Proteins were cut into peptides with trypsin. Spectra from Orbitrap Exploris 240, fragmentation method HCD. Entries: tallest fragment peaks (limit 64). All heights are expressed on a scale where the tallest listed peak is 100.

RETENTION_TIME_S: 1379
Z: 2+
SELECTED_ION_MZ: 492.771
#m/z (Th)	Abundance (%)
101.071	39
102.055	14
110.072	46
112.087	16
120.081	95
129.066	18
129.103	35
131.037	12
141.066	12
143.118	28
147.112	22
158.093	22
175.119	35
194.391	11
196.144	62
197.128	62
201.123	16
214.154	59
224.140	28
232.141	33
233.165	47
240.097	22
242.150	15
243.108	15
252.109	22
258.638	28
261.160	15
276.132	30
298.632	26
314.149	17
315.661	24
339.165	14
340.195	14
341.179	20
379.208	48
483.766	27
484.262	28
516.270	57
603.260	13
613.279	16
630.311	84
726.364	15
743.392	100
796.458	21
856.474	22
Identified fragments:
y1 +R: 175.119
y2 +G: 232.141
y3 +F: 379.208
y4 +H: 516.270
y4++: 258.638
y5 +N: 630.311
y5++: 315.661
y6 +L: 743.392
y7 +L: 856.474
b2 +QL: 242.150
y1-NH3: 158.093
y5-NH3: 613.279
y6-NH3: 726.364
b2-H2O: 224.140
a1: 101.071
a2: 214.154
prec-H2O++: 483.766
prec-NH3++: 484.262
int NH: 252.109
immonium H: 110.072
immonium R-NH3: 112.087
immonium F: 120.081
Sequence: QLLNHFGR
Assignment confidence: confident
Chemical formula: C44H69N15O11; Calculated mass: 983.5301 Da; Matched intensity: 61%; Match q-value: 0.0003; Precursor neutral mass: 983.527 Da